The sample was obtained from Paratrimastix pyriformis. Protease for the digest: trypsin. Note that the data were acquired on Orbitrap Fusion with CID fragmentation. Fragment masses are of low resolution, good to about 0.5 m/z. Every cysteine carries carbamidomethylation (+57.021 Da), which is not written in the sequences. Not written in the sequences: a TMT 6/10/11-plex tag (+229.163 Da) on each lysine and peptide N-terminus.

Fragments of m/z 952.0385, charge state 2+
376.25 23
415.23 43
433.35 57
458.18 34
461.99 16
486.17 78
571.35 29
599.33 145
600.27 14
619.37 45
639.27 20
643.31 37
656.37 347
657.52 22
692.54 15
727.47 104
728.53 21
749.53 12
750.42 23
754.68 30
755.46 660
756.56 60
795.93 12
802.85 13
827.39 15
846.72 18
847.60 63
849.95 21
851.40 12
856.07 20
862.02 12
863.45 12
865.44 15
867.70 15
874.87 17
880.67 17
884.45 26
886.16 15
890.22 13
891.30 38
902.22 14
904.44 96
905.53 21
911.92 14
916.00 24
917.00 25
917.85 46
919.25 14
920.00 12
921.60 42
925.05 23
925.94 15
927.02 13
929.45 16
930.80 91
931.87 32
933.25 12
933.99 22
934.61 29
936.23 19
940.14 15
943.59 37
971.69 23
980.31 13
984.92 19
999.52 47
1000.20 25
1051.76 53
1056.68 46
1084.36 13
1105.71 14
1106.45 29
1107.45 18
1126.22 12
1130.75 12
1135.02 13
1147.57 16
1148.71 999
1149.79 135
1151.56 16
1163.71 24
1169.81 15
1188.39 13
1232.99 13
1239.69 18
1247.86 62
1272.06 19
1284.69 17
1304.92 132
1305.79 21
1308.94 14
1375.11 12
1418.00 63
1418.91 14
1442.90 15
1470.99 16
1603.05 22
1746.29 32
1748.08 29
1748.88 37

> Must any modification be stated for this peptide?
No, none to report.

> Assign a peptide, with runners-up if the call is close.
ANALGVPFGPMWGK (confidence 99%)

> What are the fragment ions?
[(376.25, "y1"), (433.35, "y2"), (619.37, "y3"), (750.42, "y4"), (847.60, "y5"), (904.44, "y6"), (1051.76, "y7"), (1148.71, "y8"), (1247.86, "y9"), (1304.92, "y10"), (1418.00, "y11"), (1603.05, "y13"), (486.17, "b3"), (599.33, "b4"), (656.37, "b5"), (755.46, "b6"), (999.52, "b8"), (1056.68, "b9"), (639.27, "b5-NH3"), (458.18, "a3"), (571.35, "a4"), (727.47, "a6"), (971.69, "a8"), (600.27, "b4 iso1"), (657.52, "b5 iso1"), (756.56, "b6 iso1"), (905.53, "y6 iso1"), (1149.79, "y8 iso1"), (1305.79, "y10 iso1"), (1418.91, "y11 iso1")]

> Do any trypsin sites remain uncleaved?
No missed sites.

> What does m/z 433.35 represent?
m/z 433.35 corresponds to y2, i.e. the last 2 residues (GK), charge 1+.